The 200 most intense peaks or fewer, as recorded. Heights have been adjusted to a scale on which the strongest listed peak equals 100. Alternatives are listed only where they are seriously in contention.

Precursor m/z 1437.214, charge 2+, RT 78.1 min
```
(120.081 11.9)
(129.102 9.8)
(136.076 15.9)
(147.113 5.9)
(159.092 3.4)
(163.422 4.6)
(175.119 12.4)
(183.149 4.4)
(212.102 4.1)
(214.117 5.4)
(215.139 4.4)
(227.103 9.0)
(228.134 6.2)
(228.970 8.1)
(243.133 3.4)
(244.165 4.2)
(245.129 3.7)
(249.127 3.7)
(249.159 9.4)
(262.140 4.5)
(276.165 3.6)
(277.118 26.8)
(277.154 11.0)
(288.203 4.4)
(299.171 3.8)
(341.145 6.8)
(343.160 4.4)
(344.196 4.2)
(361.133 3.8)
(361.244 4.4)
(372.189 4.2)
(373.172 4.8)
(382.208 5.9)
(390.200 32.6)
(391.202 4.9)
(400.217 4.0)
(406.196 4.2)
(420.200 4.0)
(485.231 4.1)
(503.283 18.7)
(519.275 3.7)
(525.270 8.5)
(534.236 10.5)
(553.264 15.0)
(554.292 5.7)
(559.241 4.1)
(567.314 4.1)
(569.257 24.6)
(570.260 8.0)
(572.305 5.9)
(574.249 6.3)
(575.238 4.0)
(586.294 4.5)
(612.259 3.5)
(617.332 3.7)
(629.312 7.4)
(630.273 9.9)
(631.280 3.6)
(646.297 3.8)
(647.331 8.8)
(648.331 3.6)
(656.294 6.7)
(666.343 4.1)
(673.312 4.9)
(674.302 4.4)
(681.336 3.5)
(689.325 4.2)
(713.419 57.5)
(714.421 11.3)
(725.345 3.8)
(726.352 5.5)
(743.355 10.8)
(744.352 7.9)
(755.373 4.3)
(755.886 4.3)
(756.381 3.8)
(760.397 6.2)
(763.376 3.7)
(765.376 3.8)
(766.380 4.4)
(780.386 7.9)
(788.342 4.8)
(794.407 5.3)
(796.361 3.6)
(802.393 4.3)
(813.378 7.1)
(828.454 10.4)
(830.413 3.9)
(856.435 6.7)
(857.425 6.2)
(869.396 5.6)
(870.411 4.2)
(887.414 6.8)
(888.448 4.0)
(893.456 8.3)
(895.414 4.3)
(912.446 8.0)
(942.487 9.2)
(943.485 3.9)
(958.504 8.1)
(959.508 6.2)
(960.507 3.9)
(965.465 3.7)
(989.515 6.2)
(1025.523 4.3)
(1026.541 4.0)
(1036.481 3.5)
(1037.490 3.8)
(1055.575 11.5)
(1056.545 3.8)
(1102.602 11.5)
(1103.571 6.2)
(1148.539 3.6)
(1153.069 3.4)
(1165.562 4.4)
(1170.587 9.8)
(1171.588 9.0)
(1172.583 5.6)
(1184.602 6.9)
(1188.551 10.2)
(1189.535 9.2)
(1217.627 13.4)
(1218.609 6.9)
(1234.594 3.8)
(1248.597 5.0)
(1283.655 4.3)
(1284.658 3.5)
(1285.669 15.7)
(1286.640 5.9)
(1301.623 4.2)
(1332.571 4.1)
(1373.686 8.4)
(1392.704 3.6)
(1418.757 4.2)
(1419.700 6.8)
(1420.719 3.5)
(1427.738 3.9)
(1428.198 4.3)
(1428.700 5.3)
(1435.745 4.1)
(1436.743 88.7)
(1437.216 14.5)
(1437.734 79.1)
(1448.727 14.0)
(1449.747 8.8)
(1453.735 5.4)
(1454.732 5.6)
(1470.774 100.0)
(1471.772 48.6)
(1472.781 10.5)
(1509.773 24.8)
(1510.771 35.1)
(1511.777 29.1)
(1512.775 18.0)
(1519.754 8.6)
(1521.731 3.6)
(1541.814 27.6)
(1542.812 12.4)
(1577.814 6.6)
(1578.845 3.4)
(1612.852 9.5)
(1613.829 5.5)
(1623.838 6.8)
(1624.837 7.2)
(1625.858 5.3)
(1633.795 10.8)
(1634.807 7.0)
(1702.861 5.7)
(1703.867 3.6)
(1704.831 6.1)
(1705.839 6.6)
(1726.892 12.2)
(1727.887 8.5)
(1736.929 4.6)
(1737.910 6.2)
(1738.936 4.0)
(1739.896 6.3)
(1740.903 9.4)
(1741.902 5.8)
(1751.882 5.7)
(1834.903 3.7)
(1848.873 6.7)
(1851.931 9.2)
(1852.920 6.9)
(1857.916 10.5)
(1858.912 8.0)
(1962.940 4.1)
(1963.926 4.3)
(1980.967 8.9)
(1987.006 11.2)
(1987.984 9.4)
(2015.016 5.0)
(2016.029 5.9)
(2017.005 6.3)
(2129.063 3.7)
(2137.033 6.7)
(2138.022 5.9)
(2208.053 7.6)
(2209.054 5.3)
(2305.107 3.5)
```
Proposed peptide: FELYIAGVEFANAYTELNDPILQDK
Conf.: 99%
PTMs: none; Molecular formula: C133H197N29O42; Calculated mass: 2872.4171 Da; Bonds covered: 21 of 24; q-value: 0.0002; Residues the ladder does not order: F1-E2, P20-I21, L22-Q23
Fragment assignments:
120.08: imm F
129.10: y1-H2O
136.08: imm Y
147.11: y1
228.13: AGV internal
249.13: a2
262.14: y2
277.12: b2
343.16: LND internal
372.19: b3-H2O
373.17: y3-NH3
390.20: b3
391.20: b3 isotope
406.20: ELY internal
503.28: y4
525.27: a4
553.26: b4
567.31: PILQD internal
666.34: b5
713.42: y6
714.42: y6 isotope
760.40: y13 2+
794.41: b7
828.45: y7
942.49: y8
943.49: y8 isotope
1055.58: y9
1184.60: y10
1285.67: y11
1428.20: precursor-H2O 2+
1428.70: precursor-H2O 2+ isotope
1437.22: precursor 2+
1448.73: y12
1519.75: y13
1633.80: y14
1634.81: y14 isotope
1704.83: y15
1705.84: y15 isotope
1834.90: y16-NH3
1851.93: y16
1852.92: y16 isotope
1962.94: y17-H2O
1963.93: y17-H2O isotope
1980.97: y17
2137.03: y19
2138.02: y19 isotope
2208.05: y20
2209.05: y20 isotope

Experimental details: The proteins underwent trypsin digestion. Fragment spectra were generated by HCD and measured on Orbitrap Exploris 480.